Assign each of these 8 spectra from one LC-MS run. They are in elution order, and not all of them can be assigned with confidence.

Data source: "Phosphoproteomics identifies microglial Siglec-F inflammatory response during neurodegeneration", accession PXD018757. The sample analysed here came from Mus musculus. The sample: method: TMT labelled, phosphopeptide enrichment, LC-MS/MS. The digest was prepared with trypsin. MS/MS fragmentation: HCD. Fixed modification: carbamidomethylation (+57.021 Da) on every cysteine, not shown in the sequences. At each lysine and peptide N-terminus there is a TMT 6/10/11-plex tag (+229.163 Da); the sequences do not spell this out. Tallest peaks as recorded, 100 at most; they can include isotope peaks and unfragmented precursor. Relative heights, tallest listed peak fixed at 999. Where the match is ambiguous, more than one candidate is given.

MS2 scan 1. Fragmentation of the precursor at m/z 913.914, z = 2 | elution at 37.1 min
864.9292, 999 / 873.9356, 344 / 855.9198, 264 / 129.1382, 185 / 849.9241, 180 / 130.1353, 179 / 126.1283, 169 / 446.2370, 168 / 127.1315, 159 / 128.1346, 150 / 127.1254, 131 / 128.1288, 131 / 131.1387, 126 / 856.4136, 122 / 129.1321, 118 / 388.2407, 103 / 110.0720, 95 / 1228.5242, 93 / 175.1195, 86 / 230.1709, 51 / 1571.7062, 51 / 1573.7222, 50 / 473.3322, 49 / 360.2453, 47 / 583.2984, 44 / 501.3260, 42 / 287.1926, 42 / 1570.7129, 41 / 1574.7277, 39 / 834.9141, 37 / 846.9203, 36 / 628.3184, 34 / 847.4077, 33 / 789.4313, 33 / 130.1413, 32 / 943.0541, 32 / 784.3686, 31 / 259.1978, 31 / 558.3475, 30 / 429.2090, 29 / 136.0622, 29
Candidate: GTLGSSGSS(ph)GGSHPSSR
Probability correct: 45%
Runners-up: GTLGSSGS(ph)SGGSHPSSR (prob. 45%)
These differ only in where the modification sits.
Protein: Abl interactor 2 (Abi2, A0A087WRS3); Residues: 184-200; Taxon: Mus musculus
Fragment ions, assuming the first:
m/z 864.9292: precursor-H3PO4++
m/z 129.1382: reporter ion
m/z 130.1353: reporter ion
m/z 126.1283: reporter ion
m/z 446.2370: y4
m/z 127.1315: reporter ion
m/z 128.1346: reporter ion
m/z 127.1254: reporter ion
m/z 128.1288: reporter ion
m/z 131.1387: reporter ion
m/z 129.1321: reporter ion
m/z 388.2407: b2
m/z 110.0720: H immonium
m/z 1228.5242: y14-H3PO4
m/z 175.1195: y1
m/z 230.1709: intact tag
m/z 473.3322: a3
m/z 360.2453: a2
m/z 583.2984: y5
m/z 501.3260: b3
m/z 287.1926: b1
m/z 789.4313: b7
m/z 130.1413: reporter ion
m/z 784.3686: y8
m/z 259.1978: a1
m/z 558.3475: b4
m/z 429.2090: y4-NH3

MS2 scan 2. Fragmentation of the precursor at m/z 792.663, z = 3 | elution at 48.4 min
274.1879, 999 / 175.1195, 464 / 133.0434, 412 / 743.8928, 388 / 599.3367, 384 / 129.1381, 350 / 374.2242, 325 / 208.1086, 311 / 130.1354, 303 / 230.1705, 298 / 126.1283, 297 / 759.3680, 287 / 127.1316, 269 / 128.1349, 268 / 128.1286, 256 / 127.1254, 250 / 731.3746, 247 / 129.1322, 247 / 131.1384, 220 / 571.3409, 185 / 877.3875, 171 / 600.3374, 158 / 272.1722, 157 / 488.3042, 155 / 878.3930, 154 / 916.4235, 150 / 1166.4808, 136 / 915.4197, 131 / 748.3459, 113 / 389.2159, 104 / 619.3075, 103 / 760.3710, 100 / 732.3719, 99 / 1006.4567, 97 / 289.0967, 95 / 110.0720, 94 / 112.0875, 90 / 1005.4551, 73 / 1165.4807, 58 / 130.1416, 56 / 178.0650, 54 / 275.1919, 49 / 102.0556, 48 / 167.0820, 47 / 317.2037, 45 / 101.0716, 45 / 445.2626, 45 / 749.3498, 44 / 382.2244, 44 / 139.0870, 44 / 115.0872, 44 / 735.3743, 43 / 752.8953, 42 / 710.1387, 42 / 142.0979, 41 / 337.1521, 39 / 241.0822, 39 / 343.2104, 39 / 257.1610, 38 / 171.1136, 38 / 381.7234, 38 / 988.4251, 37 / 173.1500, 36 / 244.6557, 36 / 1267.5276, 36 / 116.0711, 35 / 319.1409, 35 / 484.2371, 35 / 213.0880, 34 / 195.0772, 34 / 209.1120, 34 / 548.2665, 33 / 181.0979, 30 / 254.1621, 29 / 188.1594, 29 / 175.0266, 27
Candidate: SGPQCSS(ph)PTCQEETEDVR
Probability correct: 80%
Runners-up: SGPQCS(ph)SPTCQEETEDVR (prob. 15%)
These differ only in where the modification sits.
Protein: Palmdelphin (Palmd, Q9JHU2); Residues: 379-396; Taxon: Mus musculus
Fragment ions, assuming the first:
m/z 274.1879: y2
m/z 175.1195: y1
m/z 133.0434: C(cam) immonium
m/z 599.3367: b4
m/z 129.1381: reporter ion
m/z 374.2242: b2
m/z 130.1354: reporter ion
m/z 230.1705: intact tag
m/z 126.1283: reporter ion
m/z 759.3680: b5
m/z 127.1316: reporter ion
m/z 128.1349: reporter ion
m/z 128.1286: reporter ion
m/z 127.1254: reporter ion
m/z 731.3746: a5
m/z 129.1322: reporter ion
m/z 131.1384: reporter ion
m/z 571.3409: a4
m/z 877.3875: y7
m/z 600.3374: b4 iso1
m/z 878.3930: y7 iso1
m/z 916.4235: b7-H3PO4 iso1
m/z 915.4197: b7-H3PO4
m/z 748.3459: y6
m/z 389.2159: y3
m/z 619.3075: y5
m/z 760.3710: b5 iso1
m/z 732.3719: a5 iso1
m/z 289.0967: internal QC
m/z 112.0875: R-NH3 immonium
m/z 1005.4551: y8
m/z 1165.4807: y9
m/z 130.1416: reporter ion
m/z 275.1919: y2 iso1
m/z 102.0556: E immonium
m/z 317.2037: b1
m/z 101.0716: Q immonium
m/z 749.3498: y6 iso1
m/z 257.1610: y2-NH3
m/z 988.4251: y8-NH3

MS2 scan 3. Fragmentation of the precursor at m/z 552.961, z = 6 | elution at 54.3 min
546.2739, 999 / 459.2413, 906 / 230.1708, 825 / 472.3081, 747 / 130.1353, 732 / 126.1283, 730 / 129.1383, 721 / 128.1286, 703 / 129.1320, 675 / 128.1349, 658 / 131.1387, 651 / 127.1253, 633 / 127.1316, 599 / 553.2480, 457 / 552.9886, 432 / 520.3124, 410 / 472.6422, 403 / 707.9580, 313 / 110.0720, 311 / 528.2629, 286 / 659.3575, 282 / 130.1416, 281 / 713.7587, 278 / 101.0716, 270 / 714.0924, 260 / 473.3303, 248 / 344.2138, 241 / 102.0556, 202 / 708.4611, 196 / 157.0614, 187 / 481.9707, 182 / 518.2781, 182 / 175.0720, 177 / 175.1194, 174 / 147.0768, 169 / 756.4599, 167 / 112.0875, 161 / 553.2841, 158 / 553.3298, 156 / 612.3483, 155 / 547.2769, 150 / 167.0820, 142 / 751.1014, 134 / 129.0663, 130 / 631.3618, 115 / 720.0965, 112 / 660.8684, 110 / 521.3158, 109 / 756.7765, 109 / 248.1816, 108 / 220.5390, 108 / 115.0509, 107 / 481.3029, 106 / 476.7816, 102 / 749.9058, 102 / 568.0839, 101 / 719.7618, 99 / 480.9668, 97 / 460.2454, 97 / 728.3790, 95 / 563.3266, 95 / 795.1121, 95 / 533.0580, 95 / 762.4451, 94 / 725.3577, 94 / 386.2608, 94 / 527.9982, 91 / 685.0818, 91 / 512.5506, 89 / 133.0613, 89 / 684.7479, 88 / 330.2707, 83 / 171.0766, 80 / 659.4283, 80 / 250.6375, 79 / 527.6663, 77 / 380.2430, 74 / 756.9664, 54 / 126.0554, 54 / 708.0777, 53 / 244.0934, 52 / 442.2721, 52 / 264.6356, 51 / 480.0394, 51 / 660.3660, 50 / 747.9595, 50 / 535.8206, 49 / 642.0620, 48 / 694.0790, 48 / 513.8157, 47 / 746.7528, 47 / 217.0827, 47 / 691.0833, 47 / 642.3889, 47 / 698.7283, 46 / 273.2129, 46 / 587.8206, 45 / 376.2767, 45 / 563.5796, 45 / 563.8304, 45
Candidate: NDSLSSDQSESVRPS(ph)PPKPHRPK
Probability correct: 35%
Runners-up: NDSLS(ph)SDQSESVRPSPPKPHRPK (prob. 15%); NDSLSS(ph)DQSESVRPSPPKPHRPK (prob. 15%); NDSLSSDQSES(ph)VRPSPPKPHRPK (prob. 10%)
These differ only in where the modification sits.
Fragment ions, assuming the first:
m/z 546.2739: b3
m/z 459.2413: b2
m/z 230.1708: intact tag
m/z 472.3081: y8+++
m/z 130.1353: reporter ion
m/z 126.1283: reporter ion
m/z 129.1383: reporter ion
m/z 128.1286: reporter ion
m/z 129.1320: reporter ion
m/z 128.1349: reporter ion
m/z 131.1387: reporter ion
m/z 127.1253: reporter ion
m/z 127.1316: reporter ion
m/z 472.6422: y8+++ iso1
m/z 707.9580: y8++
m/z 110.0720: H immonium
m/z 528.2629: b3-H2O
m/z 659.3575: b4
m/z 130.1416: reporter ion
m/z 101.0716: Q immonium
m/z 473.3303: y2
m/z 344.2138: b1
m/z 102.0556: E immonium
m/z 708.4611: y8++ iso1
m/z 518.2781: a3
m/z 112.0875: R-NH3 immonium
m/z 547.2769: b3 iso1
m/z 631.3618: a4
m/z 460.2454: b2 iso1
m/z 728.3790: b5-H2O
m/z 659.4283: y7++
m/z 660.3660: b4 iso1
m/z 376.2767: y1

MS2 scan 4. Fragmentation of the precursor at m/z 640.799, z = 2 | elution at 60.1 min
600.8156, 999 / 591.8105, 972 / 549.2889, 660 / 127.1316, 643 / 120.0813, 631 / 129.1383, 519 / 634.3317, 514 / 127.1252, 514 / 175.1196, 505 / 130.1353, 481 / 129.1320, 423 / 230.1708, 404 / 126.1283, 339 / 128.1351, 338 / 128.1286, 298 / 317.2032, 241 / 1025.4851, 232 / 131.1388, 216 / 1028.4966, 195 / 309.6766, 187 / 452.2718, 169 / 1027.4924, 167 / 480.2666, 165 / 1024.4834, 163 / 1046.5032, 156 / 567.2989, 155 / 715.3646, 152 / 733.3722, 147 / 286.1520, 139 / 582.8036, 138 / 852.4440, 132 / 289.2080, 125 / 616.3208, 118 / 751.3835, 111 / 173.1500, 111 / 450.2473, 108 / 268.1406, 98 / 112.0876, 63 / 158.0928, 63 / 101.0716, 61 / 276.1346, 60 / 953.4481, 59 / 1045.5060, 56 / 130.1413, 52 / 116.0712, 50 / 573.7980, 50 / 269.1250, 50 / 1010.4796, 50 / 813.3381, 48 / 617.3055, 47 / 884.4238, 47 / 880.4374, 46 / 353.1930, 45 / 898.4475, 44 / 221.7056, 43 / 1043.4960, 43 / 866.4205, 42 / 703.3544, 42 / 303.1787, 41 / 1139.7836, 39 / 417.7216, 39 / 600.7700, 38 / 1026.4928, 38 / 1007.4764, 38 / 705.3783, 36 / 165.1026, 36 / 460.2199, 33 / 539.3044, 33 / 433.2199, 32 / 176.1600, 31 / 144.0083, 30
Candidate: SYS(ph)PSFQR
Probability correct: 99%
Runners-up: none found
Elemental formula: C51[13C]4H83N13[15N]O19P; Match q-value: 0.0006; Protein: Rho GTPase-activating protein 23 (Arhgap23, Q69ZH9); Residues: 419-426; Taxon: Mus musculus
Fragment ions:
m/z 591.8105: precursor-H3PO4++
m/z 549.2889: b3-H3PO4
m/z 127.1316: reporter ion
m/z 120.0813: F immonium
m/z 129.1383: reporter ion
m/z 634.3317: y5
m/z 127.1252: reporter ion
m/z 175.1196: y1
m/z 130.1353: reporter ion
m/z 129.1320: reporter ion
m/z 230.1708: intact tag
m/z 126.1283: reporter ion
m/z 128.1351: reporter ion
m/z 128.1286: reporter ion
m/z 317.2032: b1
m/z 131.1388: reporter ion
m/z 452.2718: a2
m/z 480.2666: b2
m/z 733.3722: b5-H3PO4
m/z 286.1520: y2-NH3
m/z 289.2080: a1
m/z 616.3208: y5-H2O
m/z 450.2473: y3
m/z 112.0876: R-NH3 immonium
m/z 158.0928: y1-NH3
m/z 101.0716: Q immonium
m/z 276.1346: internal FQ
m/z 130.1413: reporter ion
m/z 813.3381: b5-H2O
m/z 617.3055: y5-NH3
m/z 880.4374: b6-H3PO4
m/z 866.4205: y7-H3PO4
m/z 703.3544: y6-H3PO4
m/z 303.1787: y2
m/z 460.2199: internal PSFQ
m/z 433.2199: y3-NH3

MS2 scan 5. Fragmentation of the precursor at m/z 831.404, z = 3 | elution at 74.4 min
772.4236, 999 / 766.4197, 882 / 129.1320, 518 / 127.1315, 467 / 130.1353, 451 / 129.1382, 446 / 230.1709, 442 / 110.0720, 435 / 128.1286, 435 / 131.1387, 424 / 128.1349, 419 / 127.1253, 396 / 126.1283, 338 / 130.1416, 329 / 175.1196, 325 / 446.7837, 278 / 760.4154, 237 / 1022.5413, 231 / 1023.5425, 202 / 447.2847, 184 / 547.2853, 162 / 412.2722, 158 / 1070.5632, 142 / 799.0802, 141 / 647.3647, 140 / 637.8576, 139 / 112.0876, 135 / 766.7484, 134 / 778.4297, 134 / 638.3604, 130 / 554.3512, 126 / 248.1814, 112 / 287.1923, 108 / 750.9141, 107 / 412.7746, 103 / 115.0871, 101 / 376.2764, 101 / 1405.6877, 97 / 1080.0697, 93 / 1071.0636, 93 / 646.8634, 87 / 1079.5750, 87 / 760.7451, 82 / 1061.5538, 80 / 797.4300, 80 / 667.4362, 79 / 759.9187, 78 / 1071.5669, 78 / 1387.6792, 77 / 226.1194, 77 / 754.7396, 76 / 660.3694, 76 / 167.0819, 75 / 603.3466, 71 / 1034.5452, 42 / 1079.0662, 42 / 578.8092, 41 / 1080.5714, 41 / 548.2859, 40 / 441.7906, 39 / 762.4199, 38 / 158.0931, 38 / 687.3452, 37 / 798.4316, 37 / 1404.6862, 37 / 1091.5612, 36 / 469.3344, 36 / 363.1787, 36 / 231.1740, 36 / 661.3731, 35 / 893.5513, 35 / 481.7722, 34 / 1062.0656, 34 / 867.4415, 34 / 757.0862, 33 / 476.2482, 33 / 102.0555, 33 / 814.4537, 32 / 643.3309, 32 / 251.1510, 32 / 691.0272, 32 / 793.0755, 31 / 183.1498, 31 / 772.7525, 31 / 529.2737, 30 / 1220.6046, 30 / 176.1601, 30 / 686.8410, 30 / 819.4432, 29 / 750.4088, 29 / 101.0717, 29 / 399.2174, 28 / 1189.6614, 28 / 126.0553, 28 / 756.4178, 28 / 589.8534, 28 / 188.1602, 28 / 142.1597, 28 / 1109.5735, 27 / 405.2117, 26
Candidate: GPLGLRS(ph)PS(ph)ESPQHIAATER
Probability correct: 80%
Runners-up: GPLGLRS(ph)PSES(ph)PQHIAATER (prob. 15%)
These differ only in where the modification sits.
Protein: Zinc finger FYVE domain-containing protein 26 (Zfyve26, Q5DU37); Residues: 599-618; Taxon: Mus musculus
Fragment ions, assuming the first:
m/z 129.1320: reporter ion
m/z 127.1315: reporter ion
m/z 130.1353: reporter ion
m/z 129.1382: reporter ion
m/z 230.1709: intact tag
m/z 110.0720: H immonium
m/z 128.1286: reporter ion
m/z 131.1387: reporter ion
m/z 128.1349: reporter ion
m/z 127.1253: reporter ion
m/z 126.1283: reporter ion
m/z 130.1416: reporter ion
m/z 175.1196: y1
m/z 446.7837: b7-H3PO4++
m/z 1022.5413: y9
m/z 1023.5425: y9 iso1
m/z 447.2847: b7-H3PO4++ iso1
m/z 547.2853: y5
m/z 412.2722: b6++
m/z 1070.5632: b8-NH3
m/z 112.0876: R-NH3 immonium
m/z 554.3512: b4
m/z 287.1923: b1
m/z 412.7746: b6++ iso1
m/z 797.4300: y7
m/z 667.4362: b5
m/z 1071.5669: b8-NH3 iso1
m/z 660.3694: y6
m/z 578.8092: b9-H3PO4++
m/z 548.2859: y5 iso1
m/z 158.0931: y1-NH3
m/z 687.3452: b11-H3PO4++ iso1
m/z 798.4316: y7 iso1
m/z 1404.6862: y13-H3PO4
m/z 1091.5612: y10-H2O
m/z 469.3344: a3
m/z 363.1787: internal PQH
m/z 231.1740: intact tag iso1
m/z 661.3731: y6 iso1
m/z 476.2482: y4
m/z 102.0555: E immonium
m/z 529.2737: y5-H2O
m/z 1220.6046: y11-H2O
m/z 686.8410: b11-H3PO4++
m/z 101.0717: Q immonium
m/z 399.2174: y7++
m/z 1109.5735: y10
m/z 405.2117: y3

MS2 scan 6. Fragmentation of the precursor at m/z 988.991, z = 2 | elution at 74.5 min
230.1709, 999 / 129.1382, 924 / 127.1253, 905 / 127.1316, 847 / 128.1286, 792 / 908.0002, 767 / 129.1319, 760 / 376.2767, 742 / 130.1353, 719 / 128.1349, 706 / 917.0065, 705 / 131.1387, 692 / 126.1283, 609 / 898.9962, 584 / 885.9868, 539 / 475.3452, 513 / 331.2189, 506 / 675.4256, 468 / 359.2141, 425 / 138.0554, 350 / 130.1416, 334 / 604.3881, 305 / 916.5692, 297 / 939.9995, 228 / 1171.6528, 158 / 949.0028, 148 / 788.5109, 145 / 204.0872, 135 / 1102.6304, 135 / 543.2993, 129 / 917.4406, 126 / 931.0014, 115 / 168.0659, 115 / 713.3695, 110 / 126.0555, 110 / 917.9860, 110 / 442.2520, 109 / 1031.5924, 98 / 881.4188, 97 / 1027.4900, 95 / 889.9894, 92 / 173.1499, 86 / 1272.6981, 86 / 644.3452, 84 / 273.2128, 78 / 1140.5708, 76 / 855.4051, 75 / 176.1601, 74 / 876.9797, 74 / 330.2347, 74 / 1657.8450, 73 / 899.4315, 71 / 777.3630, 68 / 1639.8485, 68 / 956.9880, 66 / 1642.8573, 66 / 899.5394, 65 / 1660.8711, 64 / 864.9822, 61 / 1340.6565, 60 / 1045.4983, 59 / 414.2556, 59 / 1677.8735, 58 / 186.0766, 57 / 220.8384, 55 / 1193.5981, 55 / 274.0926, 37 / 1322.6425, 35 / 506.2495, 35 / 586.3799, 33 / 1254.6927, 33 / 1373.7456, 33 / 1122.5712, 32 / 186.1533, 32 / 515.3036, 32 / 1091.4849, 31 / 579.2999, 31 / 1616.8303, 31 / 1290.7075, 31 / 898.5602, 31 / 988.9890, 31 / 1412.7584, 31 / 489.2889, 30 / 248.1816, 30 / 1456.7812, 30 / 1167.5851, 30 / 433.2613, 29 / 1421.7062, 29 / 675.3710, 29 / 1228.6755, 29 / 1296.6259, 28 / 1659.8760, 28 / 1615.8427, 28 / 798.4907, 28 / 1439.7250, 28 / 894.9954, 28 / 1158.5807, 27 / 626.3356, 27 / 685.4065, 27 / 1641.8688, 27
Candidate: EM(ox)T(ph)TSADQIAEVK
Probability correct: 80%
Runners-up: EM(ox)TT(ph)SADQIAEVK (prob. 10%); EM(ox)TTS(ph)ADQIAEVK (prob. 5%)
These differ only in where the modification sits.
Protein: Protein phosphatase Slingshot homolog 2 (Ssh2, Q5SW75); Residues: 483-495; Taxon: Mus musculus
Fragment ions, assuming the first:
m/z 230.1709: intact tag
m/z 129.1382: reporter ion
m/z 127.1253: reporter ion
m/z 127.1316: reporter ion
m/z 128.1286: reporter ion
m/z 129.1319: reporter ion
m/z 376.2767: y1
m/z 130.1353: reporter ion
m/z 128.1349: reporter ion
m/z 131.1387: reporter ion
m/z 126.1283: reporter ion
m/z 475.3452: y2
m/z 331.2189: a1
m/z 675.4256: y4
m/z 359.2141: b1
m/z 130.1416: reporter ion
m/z 604.3881: y3
m/z 916.5692: y6
m/z 939.9995: precursor-H3PO4++
m/z 1171.6528: y9-H2O
m/z 788.5109: y5
m/z 1102.6304: y8
m/z 442.2520: b2-CH4SO
m/z 1031.5924: y7
m/z 1272.6981: y10-H2O
m/z 777.3630: b5-H3PO4
m/z 956.9880: precursor-CH4SO++
m/z 899.5394: y6-NH3
m/z 506.2495: b2
m/z 586.3799: y3-H2O
m/z 1373.7456: y11-H3PO4
m/z 1091.4849: b8-H3PO4
m/z 1290.7075: y10
m/z 898.5602: y6-H2O
m/z 988.9890: precursor++

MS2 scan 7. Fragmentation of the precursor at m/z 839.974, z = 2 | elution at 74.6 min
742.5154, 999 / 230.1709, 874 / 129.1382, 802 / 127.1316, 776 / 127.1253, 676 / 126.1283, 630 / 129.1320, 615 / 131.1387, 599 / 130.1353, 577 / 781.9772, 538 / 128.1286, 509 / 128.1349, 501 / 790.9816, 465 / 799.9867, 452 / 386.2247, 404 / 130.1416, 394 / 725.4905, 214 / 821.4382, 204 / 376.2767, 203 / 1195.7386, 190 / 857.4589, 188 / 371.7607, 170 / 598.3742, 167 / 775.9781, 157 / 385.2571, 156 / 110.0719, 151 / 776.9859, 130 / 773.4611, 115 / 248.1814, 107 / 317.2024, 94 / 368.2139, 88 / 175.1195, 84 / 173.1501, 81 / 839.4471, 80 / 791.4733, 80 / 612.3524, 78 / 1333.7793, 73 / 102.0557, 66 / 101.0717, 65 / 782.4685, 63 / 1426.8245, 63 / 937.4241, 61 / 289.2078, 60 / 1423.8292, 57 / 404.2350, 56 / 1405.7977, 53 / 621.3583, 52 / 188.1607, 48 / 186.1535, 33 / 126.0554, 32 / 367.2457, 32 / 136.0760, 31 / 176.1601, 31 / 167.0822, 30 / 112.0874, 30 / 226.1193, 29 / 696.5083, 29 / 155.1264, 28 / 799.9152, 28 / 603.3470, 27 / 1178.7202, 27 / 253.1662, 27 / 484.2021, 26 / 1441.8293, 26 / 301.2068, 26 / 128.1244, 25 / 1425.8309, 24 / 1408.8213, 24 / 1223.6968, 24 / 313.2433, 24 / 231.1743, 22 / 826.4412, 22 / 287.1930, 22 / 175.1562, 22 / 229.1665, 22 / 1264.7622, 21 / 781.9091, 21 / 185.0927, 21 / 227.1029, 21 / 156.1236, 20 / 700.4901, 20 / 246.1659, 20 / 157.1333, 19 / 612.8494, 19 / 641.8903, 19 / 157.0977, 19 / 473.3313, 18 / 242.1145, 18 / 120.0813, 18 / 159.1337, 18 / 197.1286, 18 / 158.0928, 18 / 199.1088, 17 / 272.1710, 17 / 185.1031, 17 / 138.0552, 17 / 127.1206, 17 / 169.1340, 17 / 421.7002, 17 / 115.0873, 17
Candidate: SS(ph)PQLDPLRK
Probability correct: 90%
Runners-up: none found
Elemental formula: C65[13C]8H126N17[15N]2O23P; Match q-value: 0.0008; Protein: Protein LSM14 homolog A (Lsm14a, Q8K2F8); Residues: 182-191; Taxon: Mus musculus
Fragment ions:
m/z 742.5154: y4
m/z 230.1709: intact tag
m/z 129.1382: reporter ion
m/z 127.1316: reporter ion
m/z 127.1253: reporter ion
m/z 126.1283: reporter ion
m/z 129.1320: reporter ion
m/z 131.1387: reporter ion
m/z 130.1353: reporter ion
m/z 128.1286: reporter ion
m/z 128.1349: reporter ion
m/z 790.9816: precursor-H3PO4++
m/z 386.2247: b2-H3PO4
m/z 130.1416: reporter ion
m/z 725.4905: y4-NH3
m/z 376.2767: y1
m/z 1195.7386: y8
m/z 598.3742: y8++
m/z 317.2024: b1
m/z 101.0717: Q immonium
m/z 937.4241: b6
m/z 289.2078: a1
m/z 367.2457: internal PLR
m/z 112.0874: R-NH3 immonium
m/z 603.3470: b9-H3PO4++
m/z 1178.7202: y8-NH3
m/z 484.2021: b2
m/z 128.1244: reporter ion
m/z 231.1743: intact tag iso1
m/z 1264.7622: y9-H3PO4
m/z 127.1206: reporter ion

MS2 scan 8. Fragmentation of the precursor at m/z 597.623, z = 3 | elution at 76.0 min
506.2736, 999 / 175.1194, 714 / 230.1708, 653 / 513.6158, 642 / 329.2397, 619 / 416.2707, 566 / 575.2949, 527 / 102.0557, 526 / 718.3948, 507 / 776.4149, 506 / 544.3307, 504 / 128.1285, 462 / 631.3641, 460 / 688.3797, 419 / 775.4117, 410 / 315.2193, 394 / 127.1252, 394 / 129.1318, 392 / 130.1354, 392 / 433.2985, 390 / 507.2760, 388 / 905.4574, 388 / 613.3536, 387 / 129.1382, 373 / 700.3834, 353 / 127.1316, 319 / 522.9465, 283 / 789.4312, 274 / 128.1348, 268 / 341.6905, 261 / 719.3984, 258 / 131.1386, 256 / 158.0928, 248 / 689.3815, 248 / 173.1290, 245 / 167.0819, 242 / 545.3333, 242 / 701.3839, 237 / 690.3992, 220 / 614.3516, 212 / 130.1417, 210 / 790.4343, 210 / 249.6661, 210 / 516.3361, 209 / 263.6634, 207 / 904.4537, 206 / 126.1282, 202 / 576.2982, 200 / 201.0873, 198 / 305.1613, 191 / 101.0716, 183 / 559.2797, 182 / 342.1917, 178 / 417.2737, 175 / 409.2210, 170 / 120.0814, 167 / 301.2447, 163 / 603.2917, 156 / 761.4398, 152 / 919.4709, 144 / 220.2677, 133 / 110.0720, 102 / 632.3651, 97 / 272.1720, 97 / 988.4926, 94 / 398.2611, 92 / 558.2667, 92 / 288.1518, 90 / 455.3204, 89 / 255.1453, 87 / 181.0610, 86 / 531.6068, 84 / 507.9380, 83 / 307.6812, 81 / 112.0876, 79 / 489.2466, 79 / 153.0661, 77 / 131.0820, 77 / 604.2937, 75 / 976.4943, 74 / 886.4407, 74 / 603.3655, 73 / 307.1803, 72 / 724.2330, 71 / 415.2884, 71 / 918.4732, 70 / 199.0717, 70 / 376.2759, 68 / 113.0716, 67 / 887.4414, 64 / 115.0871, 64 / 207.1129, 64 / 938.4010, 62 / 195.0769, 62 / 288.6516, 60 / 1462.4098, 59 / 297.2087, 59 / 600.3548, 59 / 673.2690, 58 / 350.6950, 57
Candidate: VSQSSAESLS(ph)PSFR
Probability correct: 99%
Runners-up: none found
Elemental formula: C70[13C]4H121N19[15N]O29P; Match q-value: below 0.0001; Protein: Inactive tyrosine-protein kinase PRAG1 (Prag1, Q571I4); Residues: 711-724; Taxon: Mus musculus
Fragment ions:
m/z 506.2736: y4
m/z 175.1194: y1
m/z 230.1708: intact tag
m/z 329.2397: b1
m/z 416.2707: b2
m/z 575.2949: y5-H3PO4
m/z 102.0557: E immonium
m/z 718.3948: b5
m/z 544.3307: b3
m/z 128.1285: reporter ion
m/z 631.3641: b4
m/z 688.3797: y6-H3PO4
m/z 775.4117: y7-H3PO4
m/z 127.1252: reporter ion
m/z 129.1318: reporter ion
m/z 130.1354: reporter ion
m/z 507.2760: y4 iso1
m/z 613.3536: b4-H2O
m/z 129.1382: reporter ion
m/z 700.3834: b5-H2O
m/z 127.1316: reporter ion
m/z 789.4312: b6
m/z 128.1348: reporter ion
m/z 719.3984: b5 iso1
m/z 131.1386: reporter ion
m/z 158.0928: y1-NH3
m/z 689.3815: y6-H3PO4 iso1
m/z 545.3333: b3 iso1
m/z 701.3839: b5-H2O iso1
m/z 690.3992: a5
m/z 614.3516: b4-H2O iso1
m/z 130.1417: reporter ion
m/z 790.4343: b6 iso1
m/z 516.3361: a3
m/z 904.4537: y8-H3PO4
m/z 126.1282: reporter ion
m/z 576.2982: y5-H3PO4 iso1
m/z 201.0873: internal AE
m/z 305.1613: y2-NH3
m/z 101.0716: Q immonium
m/z 417.2737: b2 iso1
m/z 409.2210: y3
m/z 120.0814: F immonium
m/z 301.2447: a1
m/z 761.4398: a6
m/z 632.3651: b4 iso1
m/z 398.2611: b2-H2O
m/z 288.1518: y5-H3PO4++
m/z 112.0876: R-NH3 immonium
m/z 489.2466: y4-NH3
m/z 603.3655: a4
m/z 918.4732: b7
m/z 288.6516: y5-H3PO4++ iso1
m/z 673.2690: y5